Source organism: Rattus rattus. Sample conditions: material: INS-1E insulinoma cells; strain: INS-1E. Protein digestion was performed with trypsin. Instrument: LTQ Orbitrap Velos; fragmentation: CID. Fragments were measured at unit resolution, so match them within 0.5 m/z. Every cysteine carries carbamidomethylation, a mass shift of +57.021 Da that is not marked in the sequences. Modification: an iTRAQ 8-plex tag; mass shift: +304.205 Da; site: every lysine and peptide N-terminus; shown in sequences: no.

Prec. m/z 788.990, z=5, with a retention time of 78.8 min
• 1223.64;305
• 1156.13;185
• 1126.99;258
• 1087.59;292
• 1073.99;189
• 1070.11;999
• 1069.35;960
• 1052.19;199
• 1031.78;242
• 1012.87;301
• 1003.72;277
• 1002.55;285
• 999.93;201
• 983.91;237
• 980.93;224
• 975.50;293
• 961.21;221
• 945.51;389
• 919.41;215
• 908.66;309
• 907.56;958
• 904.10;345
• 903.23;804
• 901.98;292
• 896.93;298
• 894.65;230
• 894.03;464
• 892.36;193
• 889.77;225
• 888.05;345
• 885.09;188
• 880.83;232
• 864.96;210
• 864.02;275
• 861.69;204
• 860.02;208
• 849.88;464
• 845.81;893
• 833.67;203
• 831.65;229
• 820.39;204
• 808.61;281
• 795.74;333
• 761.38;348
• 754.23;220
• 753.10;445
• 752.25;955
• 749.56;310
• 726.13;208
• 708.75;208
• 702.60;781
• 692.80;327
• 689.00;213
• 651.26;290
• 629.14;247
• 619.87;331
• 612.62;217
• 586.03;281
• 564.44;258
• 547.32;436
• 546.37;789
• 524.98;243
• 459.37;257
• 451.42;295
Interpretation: TLELSHLSAFVSSQPTGLDFQCSEGGDNLSVGQR (confidence 90%)
Modifications: only the fixed ones | Theoretical neutral mass: 3939.9216 Da | Share of listed intensity explained: 29% | Protein match: ATP-binding cassette sub-family C member 3 (Abcc3, O88563) | Order taken from the database: T1-L4, S5-F10, S13-Q14, P15-L18, D19-E24, G26-L29, V31-R34
Identified fragments: 459.37 y4; 546.37 y5; 945.51 y9; 1002.55 y10; 885.09 y16^2; 1069.35 y20^2; 761.38 b4; 702.60 b10^2; 752.25 b11^2; 795.74 b12^2; 903.23 b14^2; 1087.59 b18^2